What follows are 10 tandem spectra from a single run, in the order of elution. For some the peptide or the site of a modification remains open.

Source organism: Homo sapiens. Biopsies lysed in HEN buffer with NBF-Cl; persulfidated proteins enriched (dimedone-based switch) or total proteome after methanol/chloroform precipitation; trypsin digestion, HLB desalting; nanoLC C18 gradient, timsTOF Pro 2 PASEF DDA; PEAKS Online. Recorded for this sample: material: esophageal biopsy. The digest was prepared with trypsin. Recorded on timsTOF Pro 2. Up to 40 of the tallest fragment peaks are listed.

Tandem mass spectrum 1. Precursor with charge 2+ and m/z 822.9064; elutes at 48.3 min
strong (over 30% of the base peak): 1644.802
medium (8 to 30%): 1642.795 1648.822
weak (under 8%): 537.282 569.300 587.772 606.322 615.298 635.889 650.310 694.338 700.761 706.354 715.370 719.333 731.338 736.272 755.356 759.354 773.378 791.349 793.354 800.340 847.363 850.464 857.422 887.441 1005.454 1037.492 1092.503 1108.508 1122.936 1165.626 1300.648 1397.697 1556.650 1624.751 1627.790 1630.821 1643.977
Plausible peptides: unassigned

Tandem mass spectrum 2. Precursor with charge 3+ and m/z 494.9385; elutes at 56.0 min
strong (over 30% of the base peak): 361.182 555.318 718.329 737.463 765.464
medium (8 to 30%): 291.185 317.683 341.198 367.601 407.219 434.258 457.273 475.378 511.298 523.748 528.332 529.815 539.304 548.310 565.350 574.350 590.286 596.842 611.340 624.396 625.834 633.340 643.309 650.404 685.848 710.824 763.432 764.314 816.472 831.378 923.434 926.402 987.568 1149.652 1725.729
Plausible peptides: none found

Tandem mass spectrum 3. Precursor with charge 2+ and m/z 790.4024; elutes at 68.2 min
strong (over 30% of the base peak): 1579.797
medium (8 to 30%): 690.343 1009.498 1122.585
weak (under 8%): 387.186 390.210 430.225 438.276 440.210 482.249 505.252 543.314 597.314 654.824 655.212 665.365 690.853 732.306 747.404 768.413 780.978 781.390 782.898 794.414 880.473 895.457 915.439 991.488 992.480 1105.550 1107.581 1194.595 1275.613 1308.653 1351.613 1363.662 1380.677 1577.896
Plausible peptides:
#1 SLADAINTEFKNTR (prob. 99%)
Explained intensity: 84%
Organism: Homo sapiens
Assignments:
- b4, 387.19
- y3, 390.21
- b5-H2O, 440.21
- y8^2, 505.25
- y10^2, 597.31
- y11^2, 654.82
- y5, 665.37
- y12^2, 690.34
- p-H2O^2, 781.39
- y6, 794.41
- y7, 895.46
- b9, 915.44
- y8-H2O, 991.49
- y8-NH3, 992.48
- y8, 1009.50
- y9-NH3, 1105.55
- y9, 1122.59
- y11, 1308.65
- p, 1579.80

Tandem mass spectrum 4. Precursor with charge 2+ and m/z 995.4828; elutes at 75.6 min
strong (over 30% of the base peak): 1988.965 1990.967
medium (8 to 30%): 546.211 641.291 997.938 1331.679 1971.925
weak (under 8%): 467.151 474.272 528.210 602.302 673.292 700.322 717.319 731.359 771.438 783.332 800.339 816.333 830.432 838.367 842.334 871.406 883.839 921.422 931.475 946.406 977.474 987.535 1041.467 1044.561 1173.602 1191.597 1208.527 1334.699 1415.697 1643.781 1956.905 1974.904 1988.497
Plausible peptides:
#1 NTDNTLGTEITVEDQLAR (prob. 90%)
Explained intensity: 23%
Organism: Homo sapiens
Assignments:
- b5, 546.21
- b6-H2O, 641.29
- y6, 731.36
- b8-NH3, 800.34
- y7, 830.43
- y8, 931.48
- b9, 946.41
- b10-H2O, 1041.47
- y9, 1044.56
- y10, 1173.60
- y12, 1331.68

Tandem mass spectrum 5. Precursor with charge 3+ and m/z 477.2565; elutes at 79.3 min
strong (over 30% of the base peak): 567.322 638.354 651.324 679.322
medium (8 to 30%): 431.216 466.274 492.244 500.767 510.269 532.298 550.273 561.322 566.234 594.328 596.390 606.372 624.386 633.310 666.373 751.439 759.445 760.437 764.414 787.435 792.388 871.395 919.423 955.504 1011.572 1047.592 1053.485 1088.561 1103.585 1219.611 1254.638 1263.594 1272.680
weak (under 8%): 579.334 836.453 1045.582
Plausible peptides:
#1 LALDIEIATYRK with an aluminium ion in place of three protons (+23.958 Da) (unlocalised) (prob. 40%)
#2 none of these (prob. 60%)
Assignments:
- y3, 466.27
- b5, 550.27
- y4, 567.32
- b11-H2O^2, 633.31
- y5, 638.35
- a6, 651.32
- b6, 679.32
- y6, 751.44
- b7, 792.39

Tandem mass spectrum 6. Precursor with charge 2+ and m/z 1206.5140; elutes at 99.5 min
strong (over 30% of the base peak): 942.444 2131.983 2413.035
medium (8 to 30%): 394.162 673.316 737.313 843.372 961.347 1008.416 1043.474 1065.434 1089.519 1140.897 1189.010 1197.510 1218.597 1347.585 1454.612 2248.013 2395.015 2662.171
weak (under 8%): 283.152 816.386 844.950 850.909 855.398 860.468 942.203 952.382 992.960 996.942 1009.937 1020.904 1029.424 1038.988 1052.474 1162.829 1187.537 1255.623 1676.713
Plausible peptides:
#1 DKPSGDTAAVFEEGGDVDDLLDM[+15.9949] (prob. 90%)
Explained intensity: 40%
Organism: Homo sapiens
Assignments:
- y3, 394.16
- y6, 737.31
- b9, 843.37
- b10, 942.44
- y9, 1008.42
- b20^2, 1009.94
- y10, 1065.43
- b11, 1089.52
- p-H2O^2, 1197.51
- b13, 1347.59
- b21, 2131.98

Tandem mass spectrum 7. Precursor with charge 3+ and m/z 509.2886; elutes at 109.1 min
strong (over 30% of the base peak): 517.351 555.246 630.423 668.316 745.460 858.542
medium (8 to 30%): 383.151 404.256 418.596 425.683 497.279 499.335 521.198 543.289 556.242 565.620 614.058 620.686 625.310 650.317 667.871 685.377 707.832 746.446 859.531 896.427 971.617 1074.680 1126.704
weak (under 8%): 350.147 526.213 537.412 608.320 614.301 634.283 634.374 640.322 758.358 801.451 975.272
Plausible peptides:
#1 GVD[-18.0106]EATIIDILTKR (prob. 45%)
#2 GVDE[-18.0106]ATIIDILTKR (prob. 25%)
#3 GVDEAT[-18.0106]IIDILTKR (prob. 20%)
Organism: Homo sapiens
Assignments under the best match:
- b4, 383.15
- y3, 404.26
- y4-H2O, 499.34
- y4, 517.35
- b6, 555.25
- y5, 630.42
- a7, 640.32
- b7-H2O, 650.32
- b13-NH3^2, 667.87
- b7, 668.32
- y12^2, 685.38
- y6, 745.46
- y7, 858.54
- b9, 896.43
- y8, 971.62

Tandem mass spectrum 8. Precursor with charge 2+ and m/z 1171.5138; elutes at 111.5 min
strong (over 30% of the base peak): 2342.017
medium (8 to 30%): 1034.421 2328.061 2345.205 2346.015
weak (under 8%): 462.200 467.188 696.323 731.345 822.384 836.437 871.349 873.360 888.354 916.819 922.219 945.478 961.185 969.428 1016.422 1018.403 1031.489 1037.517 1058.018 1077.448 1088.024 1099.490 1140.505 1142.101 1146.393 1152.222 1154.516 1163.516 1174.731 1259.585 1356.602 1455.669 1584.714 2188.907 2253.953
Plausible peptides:
#1 ATFM[+15.9949]YEQFPELM[+31.9898]NMLWSR (prob. 15%)
#2 ATFM[+15.9949]YEQFPELMNM[+31.9898]LWSR (prob. 15%)
#3 ATFM[+15.9949]YEQFPELMNMLW[+31.9898]SR (prob. 10%)
#4 none of these (prob. 60%)
Assignments under the best match:
- b4, 467.19
- y7, 969.43
- b8-H2O, 1016.42
- b8, 1034.42
- b11-NH3, 1356.60
- y11, 1455.67
- y17-NH3, 2253.95
- p, 2342.02

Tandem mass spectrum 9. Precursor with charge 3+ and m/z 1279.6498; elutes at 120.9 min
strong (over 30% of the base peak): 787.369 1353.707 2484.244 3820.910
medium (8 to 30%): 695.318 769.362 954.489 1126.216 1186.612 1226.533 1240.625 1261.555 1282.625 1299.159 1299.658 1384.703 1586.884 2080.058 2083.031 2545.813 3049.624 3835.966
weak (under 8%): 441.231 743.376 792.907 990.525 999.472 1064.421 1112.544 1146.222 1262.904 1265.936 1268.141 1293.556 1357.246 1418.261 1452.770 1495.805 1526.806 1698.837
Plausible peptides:
#1 AM[+15.9949]QAAGQIPATALLPTMTPDGLAVTPTPVPVVGSQM[+31.9898]TR (prob. 15%)
#2 AM[+15.9949]QAAGQIPATALLPTM[+31.9898]TPDGLAVTPTPVPVVGSQMTR (prob. 15%)
#3 none of these (prob. 70%)
Assignments under the best match:
- b8-H2O, 769.36
- b8, 787.37
- b13, 1240.63
- y25^2, 1299.16
- y25^2+i, 1299.66
- b14, 1353.71
- y24, 2484.24

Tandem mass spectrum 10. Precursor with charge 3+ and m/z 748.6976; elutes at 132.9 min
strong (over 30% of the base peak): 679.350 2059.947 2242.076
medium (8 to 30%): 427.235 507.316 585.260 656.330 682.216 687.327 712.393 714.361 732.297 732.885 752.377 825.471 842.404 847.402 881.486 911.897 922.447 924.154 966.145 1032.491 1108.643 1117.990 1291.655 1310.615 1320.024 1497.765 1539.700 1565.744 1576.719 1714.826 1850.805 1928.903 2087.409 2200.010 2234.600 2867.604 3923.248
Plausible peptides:
#1 ALLELQLEPEELYQTFQR, carrying an aluminium ion in place of three protons (+23.958 Da) at an undetermined site (prob. 40%)
#2 none of these (prob. 60%)
Assignments:
- y5, 679.35
- y16^3, 687.33
- y6, 842.40
- y10, 1310.62
- b13, 1565.74
- y12, 1576.72
- y15-H2O, 1928.90
- y16, 2059.95